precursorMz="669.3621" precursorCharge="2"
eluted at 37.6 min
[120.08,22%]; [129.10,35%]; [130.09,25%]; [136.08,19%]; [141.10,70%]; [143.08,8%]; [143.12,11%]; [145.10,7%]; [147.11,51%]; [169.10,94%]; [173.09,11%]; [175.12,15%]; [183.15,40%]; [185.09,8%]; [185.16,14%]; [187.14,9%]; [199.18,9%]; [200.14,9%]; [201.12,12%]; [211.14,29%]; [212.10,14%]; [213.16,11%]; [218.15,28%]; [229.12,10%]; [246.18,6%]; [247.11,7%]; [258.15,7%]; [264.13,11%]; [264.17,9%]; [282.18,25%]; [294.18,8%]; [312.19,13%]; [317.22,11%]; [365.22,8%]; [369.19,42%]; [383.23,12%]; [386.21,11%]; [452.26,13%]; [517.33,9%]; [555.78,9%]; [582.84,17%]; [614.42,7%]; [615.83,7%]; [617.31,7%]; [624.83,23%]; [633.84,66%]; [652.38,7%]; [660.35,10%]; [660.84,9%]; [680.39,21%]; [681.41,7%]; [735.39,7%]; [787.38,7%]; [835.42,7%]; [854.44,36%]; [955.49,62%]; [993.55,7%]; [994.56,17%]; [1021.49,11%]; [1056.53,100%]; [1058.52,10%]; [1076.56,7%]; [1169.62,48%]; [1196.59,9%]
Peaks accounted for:
y1 +K 147.11
y2 +A 218.15
y3 +V 317.22
y5 +SL 517.33
y6 +Y 680.39
y7 +C[+71.0371] 854.44
y8 +T 955.49
y9 +T 1056.53
y10 +L 1169.62
y11(2+) +P 633.84
b2 +AP 169.10
b3 +L 282.18
b4 +T 383.23
b9 1021.49
y1-H2O 129.10
y1-NH3 130.09
y2-H2O 200.14
y2-NH3 201.12
y11-H2O(2+) 624.83
b3-H2O 264.17
b4-H2O 365.22
a2 141.10
prec-H2O(2+) 660.35
prec-NH3(2+) 660.84
internal PL-CO 183.15
internal LV-CO 185.16
internal PL 211.14
internal LV 213.16
internal PLT-H2O 294.18
internal PLT 312.19
imm(Y) 136.08
Rank 1: APLTTC[+71.0371]YSLVAK - fairly confident
Elemental formula: C60H100N14O18S
Calculated monoisotopic mass: 1336.7061 Da
Error: +2.7 ppm
Cleavages seen: 10 of 11
Observed mass: 1336.710 Da

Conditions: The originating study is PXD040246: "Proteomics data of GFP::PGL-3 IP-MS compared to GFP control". The sample was taken from Caenorhabditis elegans. Immunoprecipitation-mass spectrometry was used to identify protein components of PGL granules in heat-stressed Caenorhabditis elegans embryos. GFP::PGL-3 was pulled down with GFP-Trap beads from extracts of embryos grown at 26 °C and compared with a GFP-only control pull-down. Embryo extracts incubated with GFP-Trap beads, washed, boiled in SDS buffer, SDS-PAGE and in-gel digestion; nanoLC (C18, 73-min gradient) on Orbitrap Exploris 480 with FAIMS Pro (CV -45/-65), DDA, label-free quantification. Recorded for this sample: material: embryos; treatment: heat stress (26 °C); extract: GFP-Trap immunoprecipitation. Digestion protease: trypsin. Instrument: Orbitrap Exploris 480, HCD.